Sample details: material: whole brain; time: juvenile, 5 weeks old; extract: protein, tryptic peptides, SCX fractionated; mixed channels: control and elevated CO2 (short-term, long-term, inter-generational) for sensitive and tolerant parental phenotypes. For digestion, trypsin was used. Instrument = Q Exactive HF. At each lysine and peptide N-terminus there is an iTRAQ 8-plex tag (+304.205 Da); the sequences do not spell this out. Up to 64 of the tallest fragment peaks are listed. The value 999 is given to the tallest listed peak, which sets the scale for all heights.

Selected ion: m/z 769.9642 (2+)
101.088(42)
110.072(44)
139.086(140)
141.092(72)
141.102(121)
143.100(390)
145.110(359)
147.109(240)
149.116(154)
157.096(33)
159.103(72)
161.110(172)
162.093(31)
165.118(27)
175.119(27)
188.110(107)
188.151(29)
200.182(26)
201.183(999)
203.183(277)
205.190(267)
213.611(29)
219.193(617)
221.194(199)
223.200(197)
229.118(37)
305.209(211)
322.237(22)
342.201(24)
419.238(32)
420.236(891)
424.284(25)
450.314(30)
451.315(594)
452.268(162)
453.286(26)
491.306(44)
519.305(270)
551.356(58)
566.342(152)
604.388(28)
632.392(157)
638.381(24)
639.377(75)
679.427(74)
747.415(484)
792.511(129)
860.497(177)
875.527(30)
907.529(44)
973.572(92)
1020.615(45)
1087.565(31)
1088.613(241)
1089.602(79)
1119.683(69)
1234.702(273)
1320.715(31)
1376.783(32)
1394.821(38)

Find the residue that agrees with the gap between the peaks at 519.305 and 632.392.
The match is leucine or isoleucine (L/I): gap 113.087, residue mass 113.084.

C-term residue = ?
It is lysine (K).

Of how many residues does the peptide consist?
Peptide length = 8 residues.

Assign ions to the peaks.
451.315 (y1 +K), 566.342 (y2 +D), 679.427 (y3 +L), 792.511 (y4 +L), 907.529 (y5 +D), 1020.615 (y6 +L), 1119.683 (y7 +V), 420.236 (b1 +D), 519.305 (b2 +V), 632.392 (b3 +L), 747.415 (b4 +D), 860.497 (b5 +L), 973.572 (b6 +L), 1088.613 (b7 +D), 491.306 (a2), 604.388 (a3), 342.201 (int(LDL)), 305.209 (intact tag)

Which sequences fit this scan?
DVLDLLDK
Conf.: almost certain

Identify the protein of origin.
Tyrosine 3-monooxygenase/tryptophan 5-monooxygenase activation protein beta (A0A3Q1EX48), residues 96 to 103.